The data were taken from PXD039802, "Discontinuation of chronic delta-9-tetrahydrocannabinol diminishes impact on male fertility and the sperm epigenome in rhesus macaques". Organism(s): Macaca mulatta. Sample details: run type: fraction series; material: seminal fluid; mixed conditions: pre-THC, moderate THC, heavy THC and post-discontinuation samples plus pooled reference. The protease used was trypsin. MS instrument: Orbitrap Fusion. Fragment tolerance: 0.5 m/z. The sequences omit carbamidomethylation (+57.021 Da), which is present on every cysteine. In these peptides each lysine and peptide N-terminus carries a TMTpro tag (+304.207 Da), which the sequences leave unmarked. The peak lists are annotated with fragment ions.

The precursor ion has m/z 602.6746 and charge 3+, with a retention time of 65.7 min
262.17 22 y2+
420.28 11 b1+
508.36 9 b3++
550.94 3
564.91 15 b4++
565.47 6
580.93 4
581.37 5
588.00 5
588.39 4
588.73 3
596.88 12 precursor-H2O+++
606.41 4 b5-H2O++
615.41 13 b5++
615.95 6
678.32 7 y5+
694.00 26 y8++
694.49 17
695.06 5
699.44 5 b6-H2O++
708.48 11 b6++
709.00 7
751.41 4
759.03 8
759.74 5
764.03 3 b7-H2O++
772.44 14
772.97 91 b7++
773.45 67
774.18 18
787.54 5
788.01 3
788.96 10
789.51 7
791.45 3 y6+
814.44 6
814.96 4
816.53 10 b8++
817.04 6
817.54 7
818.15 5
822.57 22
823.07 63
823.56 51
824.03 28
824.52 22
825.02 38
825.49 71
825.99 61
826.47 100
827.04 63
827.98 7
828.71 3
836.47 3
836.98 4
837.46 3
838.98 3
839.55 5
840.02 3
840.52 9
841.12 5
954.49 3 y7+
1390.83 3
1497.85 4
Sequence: DKYLTWESR (confident)
Formula: C70[13C]14H130N16[15N]4O23
Calculated mass: 1804.9969 Da
Mass error: +2.8 ppm
Order not fixed by the main ion series: none